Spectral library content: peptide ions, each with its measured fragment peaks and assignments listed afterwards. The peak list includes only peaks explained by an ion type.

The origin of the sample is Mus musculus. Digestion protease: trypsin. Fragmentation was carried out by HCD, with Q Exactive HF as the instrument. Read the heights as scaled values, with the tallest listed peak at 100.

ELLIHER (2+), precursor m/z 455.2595
441.219(100) (y3+);215.138(96) (a2+);554.302(77) (y4+);
667.386(74) (y5+);175.118(54) (y1+);243.133(41) (b2+);
304.160(25) (y2+);199.180(20) (int(LL-CO));424.192(17) (y3-NH3+);
277.655(12) (y4++);267.107(11) (int(HE));251.149(11) (int(IH));
334.197(10) (y5++);225.123(9) (b2-H2O+);650.359(7) (y5-NH3+);
364.233(6) (int(LIH));537.277(6) (y4-NH3+);446.255(6) (prec-H2O++);
338.209(5) (b3-H2O+);227.174(5) (int(LL));158.092(5) (y1-NH3+);
287.133(5) (y2-NH3+);780.465(4) (y6+);239.113(4) (int(HE-CO));
380.192(3) (int(IHE));390.739(3) (y6++);286.151(3) (y2-H2O+);
356.215(3) (b3+);223.154(3) (int(IH-CO));249.097(2) (int(HE-H2O))
Match probability: 99%

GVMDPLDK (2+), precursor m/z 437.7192
129.102(100) (a2+);472.276(50) (y4+);147.112(29) (y1+);
130.086(23) (y1-NH3+);262.139(21) (y2+);157.097(18) (b2+);
326.171(16) (int(DPL));718.344(10) (y6+);587.300(8) (y5+)
Match probability: 98%